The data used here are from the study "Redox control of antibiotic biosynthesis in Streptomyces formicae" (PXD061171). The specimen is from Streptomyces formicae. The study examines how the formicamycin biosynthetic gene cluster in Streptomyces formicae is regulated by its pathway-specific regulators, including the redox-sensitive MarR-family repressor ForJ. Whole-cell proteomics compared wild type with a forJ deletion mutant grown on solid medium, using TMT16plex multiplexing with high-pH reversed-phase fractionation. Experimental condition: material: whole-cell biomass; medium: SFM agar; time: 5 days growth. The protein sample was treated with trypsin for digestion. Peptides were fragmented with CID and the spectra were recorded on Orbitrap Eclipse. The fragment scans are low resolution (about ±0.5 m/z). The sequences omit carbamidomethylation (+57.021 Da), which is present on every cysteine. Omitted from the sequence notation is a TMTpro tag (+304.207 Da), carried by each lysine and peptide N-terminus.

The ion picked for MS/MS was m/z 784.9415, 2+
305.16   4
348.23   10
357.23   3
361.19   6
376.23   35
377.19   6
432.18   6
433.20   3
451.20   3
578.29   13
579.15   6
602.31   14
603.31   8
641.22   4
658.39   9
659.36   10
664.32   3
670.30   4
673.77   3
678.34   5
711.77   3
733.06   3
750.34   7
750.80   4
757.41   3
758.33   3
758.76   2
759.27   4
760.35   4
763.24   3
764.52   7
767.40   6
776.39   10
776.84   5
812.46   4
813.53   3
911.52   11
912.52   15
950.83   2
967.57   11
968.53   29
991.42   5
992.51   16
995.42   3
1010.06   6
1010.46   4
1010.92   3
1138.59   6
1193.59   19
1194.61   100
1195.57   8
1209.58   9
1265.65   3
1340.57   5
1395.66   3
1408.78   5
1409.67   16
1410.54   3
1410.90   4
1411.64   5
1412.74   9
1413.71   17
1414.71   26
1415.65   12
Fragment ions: 348.23 is a1+, 361.19 is y2+, 376.23 is b1+, 377.19 is b1+ 13C, 432.18 is y3+, 602.31 is b3+, 641.22 is y5-NH3+, 658.39 is y5+, 757.41 is y6+, 812.46 is b5+, 911.52 is b6+, 967.57 is y8+, 1193.59 is y10+
Ranked matches:
1) APEPLVPEAWR, 98%
Theoretical neutral mass: 1567.8683 Da
Precursor mass error: +0.1 ppm
Bond coverage: 6 of 10
From protein: Carrier domain-containing protein (KY5_2298c, A0A291Q723)
Position in protein: 1394-1404
Taxon: Streptomyces formicae
Observed mass: 1567.868 Da
Order taken from the database: P2-E3, P4-L5, P7-E8, W10-R11